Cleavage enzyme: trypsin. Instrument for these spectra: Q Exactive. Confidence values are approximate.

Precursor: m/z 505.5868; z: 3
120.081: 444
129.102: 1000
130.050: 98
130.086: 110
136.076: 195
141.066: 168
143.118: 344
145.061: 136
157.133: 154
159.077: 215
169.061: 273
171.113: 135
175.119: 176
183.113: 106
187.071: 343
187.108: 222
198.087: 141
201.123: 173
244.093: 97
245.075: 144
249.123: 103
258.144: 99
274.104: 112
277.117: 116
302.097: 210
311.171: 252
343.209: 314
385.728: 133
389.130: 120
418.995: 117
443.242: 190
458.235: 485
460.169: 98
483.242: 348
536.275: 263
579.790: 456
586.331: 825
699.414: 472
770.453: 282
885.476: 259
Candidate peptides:
- EGGLSGEDALKDRPA (almost certain)
Theoretical neutral mass: 1513.7372 Da
Backbone bonds with an ion: 11 of 14
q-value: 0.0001
Neutral mass: 1513.739 Da
Cleavage: one end was not made by the enzyme
Fragment ions: y2+ (187.108); y3+ (343.209); y4+ (458.235); y5+ (586.331); y6+ (699.414); y7+ (770.453); y7++ (385.728); y8+ (885.476); y8++ (443.242); y10++ (536.275); y11++ (579.790); b2+ (187.071); b3+ (244.093); b2-H2O+ (169.061); a2+ (159.077); internal-GL-CO (143.118); internal-SG (145.061); internal-GL (171.113); internal-LS-H2O (183.113); internal-LS (201.123); internal-ED (245.075); internal-GLS (258.144); internal-SGE (274.104); internal-GED (302.097); internal-SGED (389.130)